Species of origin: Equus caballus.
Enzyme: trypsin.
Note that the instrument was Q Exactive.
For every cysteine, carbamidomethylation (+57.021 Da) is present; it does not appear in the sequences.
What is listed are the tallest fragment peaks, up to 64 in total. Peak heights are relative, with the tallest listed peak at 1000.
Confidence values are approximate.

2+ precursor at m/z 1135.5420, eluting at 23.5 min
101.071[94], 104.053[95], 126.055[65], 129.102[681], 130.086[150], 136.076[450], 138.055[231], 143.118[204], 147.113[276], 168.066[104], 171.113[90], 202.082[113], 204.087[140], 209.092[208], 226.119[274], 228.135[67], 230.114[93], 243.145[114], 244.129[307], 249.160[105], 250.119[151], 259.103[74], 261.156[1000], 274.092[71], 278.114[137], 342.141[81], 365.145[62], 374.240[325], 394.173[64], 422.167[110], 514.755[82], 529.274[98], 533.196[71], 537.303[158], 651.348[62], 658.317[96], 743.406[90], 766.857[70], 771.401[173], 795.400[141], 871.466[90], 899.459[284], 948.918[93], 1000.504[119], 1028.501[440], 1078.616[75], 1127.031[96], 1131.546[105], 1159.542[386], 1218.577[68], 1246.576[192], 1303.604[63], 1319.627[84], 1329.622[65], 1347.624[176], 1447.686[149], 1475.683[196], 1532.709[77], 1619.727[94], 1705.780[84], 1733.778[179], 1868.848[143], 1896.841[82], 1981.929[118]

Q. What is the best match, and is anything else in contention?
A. AVSDRELQEMSTQGSNYINK
Conf.: confident
Lower-ranked matches: nothing close

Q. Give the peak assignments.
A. y1 147.113, y2 261.156, y3 374.240, y4 537.303, y5 651.348, y7 795.400, b2 171.113, b5 529.274, b6 658.317, b7 771.401, b8 899.459, b9 1028.501, b10 1159.542, b11 1246.576, b12 1347.624, b13 1475.683, b14 1532.709, b14^2+ 766.857, b15 1619.727, b16 1733.778, b17 1896.841, b17^2+ 948.918, y1-18 129.102, y1-17 130.086, y2-18 243.145, y2-17 244.129, b12-18 1329.622, a2 143.118, a7 743.406, a8 871.466, a9 1000.504, a10 1131.546, a11 1218.577, a12 1319.627, a13 1447.686, a16 1705.780, a17 1868.848, prec-17^2+ 1127.031, internal SN 202.082, internal IN 228.135, internal TQ 230.114, internal NY-28 250.119, internal GSN 259.103, internal NY 278.114, internal SNY 365.145, internal GSNY 422.167, immonium Q 101.071, immonium M 104.053, immonium Y 136.076

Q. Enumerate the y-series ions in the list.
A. y1, y2, y3, y4, y5 and y7.

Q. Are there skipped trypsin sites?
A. Yes, 1: after R5.

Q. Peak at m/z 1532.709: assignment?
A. The ion b14 accounts for m/z 1532.709: the first 14 residues (AVSDRELQEMSTQG), charge 1+.